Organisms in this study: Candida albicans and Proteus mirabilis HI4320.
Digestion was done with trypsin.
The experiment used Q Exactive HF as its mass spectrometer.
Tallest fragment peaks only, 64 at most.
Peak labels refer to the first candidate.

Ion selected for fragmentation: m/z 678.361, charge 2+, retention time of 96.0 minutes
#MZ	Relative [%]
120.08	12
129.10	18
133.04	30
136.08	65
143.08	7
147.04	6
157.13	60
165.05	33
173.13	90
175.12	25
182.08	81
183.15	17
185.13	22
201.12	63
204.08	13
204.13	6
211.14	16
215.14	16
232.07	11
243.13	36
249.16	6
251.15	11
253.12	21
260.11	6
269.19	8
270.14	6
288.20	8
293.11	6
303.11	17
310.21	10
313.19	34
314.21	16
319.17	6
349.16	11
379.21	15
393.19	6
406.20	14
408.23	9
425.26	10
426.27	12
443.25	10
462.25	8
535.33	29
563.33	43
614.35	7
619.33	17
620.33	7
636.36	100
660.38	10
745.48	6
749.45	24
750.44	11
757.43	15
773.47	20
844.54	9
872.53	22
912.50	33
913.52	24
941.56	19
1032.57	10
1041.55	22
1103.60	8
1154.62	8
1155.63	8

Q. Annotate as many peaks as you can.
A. {"182.08": "y1", "253.12": "y2", "185.13": "b2", "313.19": "b3", "426.27": "b4", "563.33": "b5", "660.38": "b6", "773.47": "b7", "872.53": "b8", "1032.57": "b9", "1103.60": "b10", "157.13": "a2", "535.33": "a5", "844.54": "a8", "303.11": "int C[Carbamidomethyl]AA", "310.21": "int PLV", "379.21": "int QLH", "133.04": "imm(C(cam))", "136.08": "imm(Y)"}

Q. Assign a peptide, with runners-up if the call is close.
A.
* AIQLHPLVC[Carbamidomethyl]AAY (confidence 0.99)